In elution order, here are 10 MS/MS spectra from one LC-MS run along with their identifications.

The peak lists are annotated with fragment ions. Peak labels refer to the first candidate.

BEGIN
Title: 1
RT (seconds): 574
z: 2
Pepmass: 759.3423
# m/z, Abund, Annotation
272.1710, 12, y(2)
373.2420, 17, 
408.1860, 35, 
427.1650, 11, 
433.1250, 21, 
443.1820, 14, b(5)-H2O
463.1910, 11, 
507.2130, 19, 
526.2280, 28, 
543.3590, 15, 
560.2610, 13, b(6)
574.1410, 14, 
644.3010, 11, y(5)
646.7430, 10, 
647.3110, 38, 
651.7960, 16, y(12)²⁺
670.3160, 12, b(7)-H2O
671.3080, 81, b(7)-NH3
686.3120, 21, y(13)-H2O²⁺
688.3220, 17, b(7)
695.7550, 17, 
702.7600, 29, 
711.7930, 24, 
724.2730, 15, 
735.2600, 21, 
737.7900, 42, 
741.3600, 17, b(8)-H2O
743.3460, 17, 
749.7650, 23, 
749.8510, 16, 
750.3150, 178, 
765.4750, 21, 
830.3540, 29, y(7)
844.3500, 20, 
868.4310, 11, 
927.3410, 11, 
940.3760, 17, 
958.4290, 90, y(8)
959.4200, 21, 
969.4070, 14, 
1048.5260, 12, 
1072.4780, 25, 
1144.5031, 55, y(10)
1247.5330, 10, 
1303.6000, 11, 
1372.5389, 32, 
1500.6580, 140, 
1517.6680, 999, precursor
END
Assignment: QSGTSVQADENEPR (90%)

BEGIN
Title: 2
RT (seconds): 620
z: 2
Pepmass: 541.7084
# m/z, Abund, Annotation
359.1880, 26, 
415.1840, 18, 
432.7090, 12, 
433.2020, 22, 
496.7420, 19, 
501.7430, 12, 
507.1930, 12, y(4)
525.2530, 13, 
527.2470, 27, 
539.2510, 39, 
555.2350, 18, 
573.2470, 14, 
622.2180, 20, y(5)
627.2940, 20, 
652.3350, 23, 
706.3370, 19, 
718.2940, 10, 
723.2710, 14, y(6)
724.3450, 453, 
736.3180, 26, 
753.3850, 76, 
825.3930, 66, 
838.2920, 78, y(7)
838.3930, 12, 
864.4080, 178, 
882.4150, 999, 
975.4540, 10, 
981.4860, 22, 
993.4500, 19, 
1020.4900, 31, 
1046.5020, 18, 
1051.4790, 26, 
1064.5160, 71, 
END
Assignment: MIDTDGC[Carbamidomethyl]DR (90%)
Probably mixed in: TVGTPTSEYK, 2+, precursor 541.77. Ions: 627.2940 = y(5); 825.3930 = y(7); 882.4150 = y(8); 981.4860 = y(9)

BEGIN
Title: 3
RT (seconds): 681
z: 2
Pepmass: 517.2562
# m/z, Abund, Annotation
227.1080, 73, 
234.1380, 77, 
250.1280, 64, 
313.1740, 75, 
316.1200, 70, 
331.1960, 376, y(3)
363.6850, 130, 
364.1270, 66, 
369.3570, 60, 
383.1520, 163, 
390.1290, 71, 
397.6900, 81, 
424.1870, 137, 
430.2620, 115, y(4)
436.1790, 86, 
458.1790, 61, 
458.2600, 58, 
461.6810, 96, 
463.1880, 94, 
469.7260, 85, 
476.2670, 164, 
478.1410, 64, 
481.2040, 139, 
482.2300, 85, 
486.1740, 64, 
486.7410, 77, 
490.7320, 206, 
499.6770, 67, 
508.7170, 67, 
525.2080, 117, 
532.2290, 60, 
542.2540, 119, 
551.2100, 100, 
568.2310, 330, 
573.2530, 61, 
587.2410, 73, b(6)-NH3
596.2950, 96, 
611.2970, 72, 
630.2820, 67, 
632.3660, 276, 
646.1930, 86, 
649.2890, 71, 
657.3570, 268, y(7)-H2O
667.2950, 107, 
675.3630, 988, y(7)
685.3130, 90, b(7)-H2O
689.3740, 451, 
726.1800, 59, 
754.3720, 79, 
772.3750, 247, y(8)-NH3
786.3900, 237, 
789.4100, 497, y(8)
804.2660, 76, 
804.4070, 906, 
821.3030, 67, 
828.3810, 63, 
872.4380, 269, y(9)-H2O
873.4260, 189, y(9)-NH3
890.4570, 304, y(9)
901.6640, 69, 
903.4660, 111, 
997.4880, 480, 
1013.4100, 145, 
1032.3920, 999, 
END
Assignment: [Acetyl]-TTNGTSVPSK (99%)

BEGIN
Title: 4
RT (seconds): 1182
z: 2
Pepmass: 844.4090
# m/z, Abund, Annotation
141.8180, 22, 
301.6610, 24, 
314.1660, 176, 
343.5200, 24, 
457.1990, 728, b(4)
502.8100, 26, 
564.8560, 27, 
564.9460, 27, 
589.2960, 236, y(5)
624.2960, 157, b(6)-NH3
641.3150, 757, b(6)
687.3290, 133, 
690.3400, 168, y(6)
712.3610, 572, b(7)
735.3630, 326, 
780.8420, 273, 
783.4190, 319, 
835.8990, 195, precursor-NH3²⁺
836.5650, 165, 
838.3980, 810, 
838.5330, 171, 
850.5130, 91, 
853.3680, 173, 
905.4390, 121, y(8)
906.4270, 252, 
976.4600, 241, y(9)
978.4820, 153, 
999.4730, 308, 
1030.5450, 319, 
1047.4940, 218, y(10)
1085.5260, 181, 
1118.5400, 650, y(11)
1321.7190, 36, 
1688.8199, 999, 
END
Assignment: AQQELAAANTTADDLR (90%)

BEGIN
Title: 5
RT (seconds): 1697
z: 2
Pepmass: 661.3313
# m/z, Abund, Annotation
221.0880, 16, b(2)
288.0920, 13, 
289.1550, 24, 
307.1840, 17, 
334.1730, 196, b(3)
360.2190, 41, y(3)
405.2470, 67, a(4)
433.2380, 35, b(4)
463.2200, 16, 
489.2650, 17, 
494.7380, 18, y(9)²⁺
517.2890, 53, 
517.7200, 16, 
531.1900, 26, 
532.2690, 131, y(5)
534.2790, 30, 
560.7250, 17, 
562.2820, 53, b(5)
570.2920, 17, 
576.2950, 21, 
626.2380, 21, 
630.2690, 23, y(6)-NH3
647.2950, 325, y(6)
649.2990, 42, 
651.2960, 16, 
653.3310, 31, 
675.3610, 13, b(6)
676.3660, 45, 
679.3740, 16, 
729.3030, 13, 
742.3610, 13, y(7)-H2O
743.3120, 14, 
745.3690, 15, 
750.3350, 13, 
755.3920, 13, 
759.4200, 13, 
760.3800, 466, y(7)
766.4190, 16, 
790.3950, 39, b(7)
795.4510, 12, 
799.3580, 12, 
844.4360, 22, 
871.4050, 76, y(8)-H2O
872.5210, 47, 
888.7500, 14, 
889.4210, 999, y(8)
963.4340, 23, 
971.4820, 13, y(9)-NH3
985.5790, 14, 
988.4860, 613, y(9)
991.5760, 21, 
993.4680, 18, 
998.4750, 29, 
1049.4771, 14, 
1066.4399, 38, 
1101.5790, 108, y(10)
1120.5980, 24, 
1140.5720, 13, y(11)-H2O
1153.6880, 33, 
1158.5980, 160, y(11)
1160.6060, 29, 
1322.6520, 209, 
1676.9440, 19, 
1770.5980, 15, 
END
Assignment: YGLVELDGDNVK (99%)

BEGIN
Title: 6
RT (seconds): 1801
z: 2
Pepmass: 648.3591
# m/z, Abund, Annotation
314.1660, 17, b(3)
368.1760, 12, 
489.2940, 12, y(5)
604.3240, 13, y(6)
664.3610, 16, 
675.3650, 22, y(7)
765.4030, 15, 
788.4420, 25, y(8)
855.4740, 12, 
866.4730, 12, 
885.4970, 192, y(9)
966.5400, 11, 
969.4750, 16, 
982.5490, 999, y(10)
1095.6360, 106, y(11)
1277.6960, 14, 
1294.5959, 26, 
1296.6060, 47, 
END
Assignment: AELPPLADAVTAK (99%)

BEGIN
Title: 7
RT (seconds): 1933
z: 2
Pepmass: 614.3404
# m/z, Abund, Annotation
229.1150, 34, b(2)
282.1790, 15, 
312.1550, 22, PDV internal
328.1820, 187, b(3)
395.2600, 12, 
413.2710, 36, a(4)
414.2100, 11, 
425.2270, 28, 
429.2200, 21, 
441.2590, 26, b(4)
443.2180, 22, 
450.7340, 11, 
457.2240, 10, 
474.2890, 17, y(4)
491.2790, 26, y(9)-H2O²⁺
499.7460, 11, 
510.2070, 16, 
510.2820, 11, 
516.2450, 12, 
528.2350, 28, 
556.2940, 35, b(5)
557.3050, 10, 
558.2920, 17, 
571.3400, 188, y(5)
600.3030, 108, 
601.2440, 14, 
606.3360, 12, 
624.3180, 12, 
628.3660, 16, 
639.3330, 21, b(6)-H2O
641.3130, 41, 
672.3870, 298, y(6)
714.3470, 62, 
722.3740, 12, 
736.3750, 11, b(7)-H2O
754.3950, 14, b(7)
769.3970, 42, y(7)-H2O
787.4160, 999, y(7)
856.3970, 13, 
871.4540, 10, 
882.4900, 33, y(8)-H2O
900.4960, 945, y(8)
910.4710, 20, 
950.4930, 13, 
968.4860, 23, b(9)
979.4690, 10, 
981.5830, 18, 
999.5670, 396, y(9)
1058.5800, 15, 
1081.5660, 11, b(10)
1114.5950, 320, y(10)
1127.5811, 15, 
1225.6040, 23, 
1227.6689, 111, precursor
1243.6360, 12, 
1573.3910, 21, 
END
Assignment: IDVLDTPDVIK (99%)

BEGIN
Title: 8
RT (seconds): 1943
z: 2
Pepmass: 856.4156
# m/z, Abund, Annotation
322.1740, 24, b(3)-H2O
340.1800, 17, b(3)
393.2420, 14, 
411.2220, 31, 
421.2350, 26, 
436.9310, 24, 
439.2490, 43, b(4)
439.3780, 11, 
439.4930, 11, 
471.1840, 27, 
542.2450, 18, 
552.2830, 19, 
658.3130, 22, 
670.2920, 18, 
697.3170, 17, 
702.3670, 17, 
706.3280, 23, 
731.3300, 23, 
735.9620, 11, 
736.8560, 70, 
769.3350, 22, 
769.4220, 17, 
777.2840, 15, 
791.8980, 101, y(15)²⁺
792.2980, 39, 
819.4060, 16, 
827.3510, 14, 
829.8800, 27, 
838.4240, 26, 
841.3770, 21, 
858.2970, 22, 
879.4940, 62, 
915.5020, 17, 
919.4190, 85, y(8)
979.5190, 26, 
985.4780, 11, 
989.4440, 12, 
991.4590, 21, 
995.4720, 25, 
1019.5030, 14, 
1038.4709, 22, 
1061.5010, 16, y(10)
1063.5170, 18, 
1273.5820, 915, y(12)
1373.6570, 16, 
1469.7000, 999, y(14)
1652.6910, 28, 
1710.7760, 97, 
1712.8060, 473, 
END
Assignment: ELPVPDAADVQAEMAR (90%)

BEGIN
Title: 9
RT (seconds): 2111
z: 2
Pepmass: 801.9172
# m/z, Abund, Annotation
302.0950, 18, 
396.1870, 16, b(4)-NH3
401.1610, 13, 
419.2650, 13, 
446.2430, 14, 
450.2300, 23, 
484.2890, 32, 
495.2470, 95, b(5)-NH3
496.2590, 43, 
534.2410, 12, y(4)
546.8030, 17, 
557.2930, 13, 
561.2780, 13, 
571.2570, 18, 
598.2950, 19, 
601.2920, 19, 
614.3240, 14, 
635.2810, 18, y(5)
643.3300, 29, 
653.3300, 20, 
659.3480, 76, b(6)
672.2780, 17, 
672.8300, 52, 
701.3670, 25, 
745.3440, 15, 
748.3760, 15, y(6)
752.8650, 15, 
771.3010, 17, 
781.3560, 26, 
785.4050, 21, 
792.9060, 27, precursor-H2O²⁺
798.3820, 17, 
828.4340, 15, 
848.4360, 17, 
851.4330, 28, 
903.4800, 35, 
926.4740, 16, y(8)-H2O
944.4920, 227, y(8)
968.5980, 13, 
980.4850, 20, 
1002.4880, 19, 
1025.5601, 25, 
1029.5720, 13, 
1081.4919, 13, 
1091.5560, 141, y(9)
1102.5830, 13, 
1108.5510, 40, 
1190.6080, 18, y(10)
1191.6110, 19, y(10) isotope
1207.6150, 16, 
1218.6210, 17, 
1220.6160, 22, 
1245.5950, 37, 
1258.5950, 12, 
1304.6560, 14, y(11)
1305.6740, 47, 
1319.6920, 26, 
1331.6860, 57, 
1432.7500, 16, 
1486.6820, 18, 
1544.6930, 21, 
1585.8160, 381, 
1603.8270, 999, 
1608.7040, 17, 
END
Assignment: QGINVFPVLTEEEK (99%)

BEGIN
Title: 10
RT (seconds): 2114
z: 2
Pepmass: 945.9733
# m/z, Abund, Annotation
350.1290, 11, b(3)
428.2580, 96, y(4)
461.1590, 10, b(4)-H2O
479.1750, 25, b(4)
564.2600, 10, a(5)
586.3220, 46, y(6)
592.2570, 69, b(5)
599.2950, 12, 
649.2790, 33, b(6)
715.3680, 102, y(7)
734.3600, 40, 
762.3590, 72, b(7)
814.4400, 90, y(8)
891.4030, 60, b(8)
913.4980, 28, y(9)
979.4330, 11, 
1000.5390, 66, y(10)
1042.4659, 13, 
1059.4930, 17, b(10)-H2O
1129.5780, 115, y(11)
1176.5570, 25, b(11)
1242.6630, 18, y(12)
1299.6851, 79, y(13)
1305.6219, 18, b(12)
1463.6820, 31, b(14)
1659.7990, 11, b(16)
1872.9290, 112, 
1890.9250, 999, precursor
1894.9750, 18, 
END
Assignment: YADELGIESVVEGTPVGR (99%)

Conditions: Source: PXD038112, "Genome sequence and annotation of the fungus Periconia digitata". The sample was obtained from Periconia digitata. Sample conditions: strain: Y3 (CNCM I-4278); material: mycelium. The protein sample was treated with trypsin for digestion. MS instrument: timsTOF Pro.